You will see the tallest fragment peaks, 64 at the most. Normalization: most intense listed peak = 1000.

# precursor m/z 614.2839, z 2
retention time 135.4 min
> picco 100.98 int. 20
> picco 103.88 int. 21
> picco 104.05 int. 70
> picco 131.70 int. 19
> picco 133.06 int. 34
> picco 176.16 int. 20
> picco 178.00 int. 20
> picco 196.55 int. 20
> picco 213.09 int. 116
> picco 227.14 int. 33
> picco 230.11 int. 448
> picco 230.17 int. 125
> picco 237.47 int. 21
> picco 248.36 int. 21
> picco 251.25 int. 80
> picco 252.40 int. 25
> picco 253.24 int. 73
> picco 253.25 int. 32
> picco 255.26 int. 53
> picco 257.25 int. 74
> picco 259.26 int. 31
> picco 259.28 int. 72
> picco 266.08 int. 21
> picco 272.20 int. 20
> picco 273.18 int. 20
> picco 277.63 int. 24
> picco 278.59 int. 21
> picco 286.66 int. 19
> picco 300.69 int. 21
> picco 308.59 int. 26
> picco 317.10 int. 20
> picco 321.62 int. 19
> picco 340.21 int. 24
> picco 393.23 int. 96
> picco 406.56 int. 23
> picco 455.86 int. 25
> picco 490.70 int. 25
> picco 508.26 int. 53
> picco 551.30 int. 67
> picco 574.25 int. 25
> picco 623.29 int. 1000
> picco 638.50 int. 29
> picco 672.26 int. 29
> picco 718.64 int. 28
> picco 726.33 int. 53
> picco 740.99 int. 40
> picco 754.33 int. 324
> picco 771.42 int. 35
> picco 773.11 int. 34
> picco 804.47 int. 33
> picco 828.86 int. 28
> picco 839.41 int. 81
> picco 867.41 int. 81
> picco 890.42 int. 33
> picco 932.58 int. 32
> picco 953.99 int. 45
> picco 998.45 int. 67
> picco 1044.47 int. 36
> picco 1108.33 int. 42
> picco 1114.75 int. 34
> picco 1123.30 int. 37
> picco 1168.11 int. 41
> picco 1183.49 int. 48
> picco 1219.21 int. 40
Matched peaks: [(133.06, "y1"), (230.11, "y2"), (393.23, "b1"), (508.26, "b2"), (623.29, "b3"), (754.33, "b4"), (867.41, "b5"), (998.45, "b6"), (213.09, "y2-NH3"), (726.33, "a4"), (839.41, "a5"), (104.05, "imm(M)"), (230.17, "tag ion")]
Match: [+229.1629]-YDDMIMPN, probability 0.99
Modifications: a TMT 6/10/11-plex tag on the N-terminus
Molecular formula: C50[13C]4H83N10[15N]O17S2
Precursor mass error: +1.5 ppm
Share of listed intensity explained: 60%
Bonds covered: 7 of 7
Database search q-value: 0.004
Neutral mass: 1226.553 Da
Peptide ends: one end was not made by the enzyme

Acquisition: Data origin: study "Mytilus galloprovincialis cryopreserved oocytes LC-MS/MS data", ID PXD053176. In terms of species, the sample is from Mytilus galloprovincialis. The sample: material: oocytes; multiplexed conditions: seawater control, DMSO 1.5 M, ethylene glycol 1.5 M, each cryoprotectant with flash freezing or monitored slow freezing; fraction: 2. Proteolysis was carried out with trypsin. Data acquired on LTQ Orbitrap Elite.